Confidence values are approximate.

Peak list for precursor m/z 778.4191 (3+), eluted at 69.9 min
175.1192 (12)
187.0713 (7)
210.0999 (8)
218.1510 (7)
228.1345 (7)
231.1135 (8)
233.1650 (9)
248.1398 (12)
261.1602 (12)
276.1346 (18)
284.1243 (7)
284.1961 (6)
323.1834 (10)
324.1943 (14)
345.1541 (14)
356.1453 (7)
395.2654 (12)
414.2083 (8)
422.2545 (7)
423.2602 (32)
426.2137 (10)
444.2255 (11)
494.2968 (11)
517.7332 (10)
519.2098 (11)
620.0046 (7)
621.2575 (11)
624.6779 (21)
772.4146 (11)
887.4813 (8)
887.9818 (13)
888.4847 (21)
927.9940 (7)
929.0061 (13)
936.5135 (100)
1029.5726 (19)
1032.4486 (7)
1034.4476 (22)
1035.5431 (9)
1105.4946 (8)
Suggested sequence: QFSVPPAPTRPSCPAVAEIPLR - 60%
Neutral mass: 2332.235 Da
Peaks accounted for:
175.1192 (12) y1
187.0713 (7) n/a
210.0999 (8) n/a
218.1510 (7) n/a
228.1345 (7) n/a
231.1135 (8) n/a
233.1650 (9) n/a
248.1398 (12) a2
261.1602 (12) n/a
276.1346 (18) b2
284.1243 (7) n/a
284.1961 (6) n/a
323.1834 (10) n/a
324.1943 (14) n/a
345.1541 (14) b3-H2O
356.1453 (7) n/a
395.2654 (12) n/a
414.2083 (8) n/a
422.2545 (7) n/a
423.2602 (32) n/a
426.2137 (10) n/a
444.2255 (11) b4-H2O
494.2968 (11) n/a
517.7332 (10) n/a
519.2098 (11) n/a
620.0046 (7) n/a
621.2575 (11) n/a
624.6779 (21) n/a
772.4146 (11) prec-H2O(3+)
887.4813 (8) n/a
887.9818 (13) y17(2+)
888.4847 (21) y17(2+) iso1
927.9940 (7) y18-NH3(2+)
929.0061 (13) n/a
936.5135 (100) y18(2+)
1029.5726 (19) y20(2+)
1032.4486 (7) n/a
1034.4476 (22) n/a
1035.5431 (9) n/a
1105.4946 (8) n/a

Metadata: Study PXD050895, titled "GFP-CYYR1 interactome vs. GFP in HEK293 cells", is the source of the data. The sample material stems from Homo sapiens. Conditions of this sample: strain: HEK293; material: cell lysate; extract: GFP-Trap affinity pull-down. Proteins were cut into peptides with trypsin. Mass spectrometer Q Exactive HF-X, fragmentation HCD.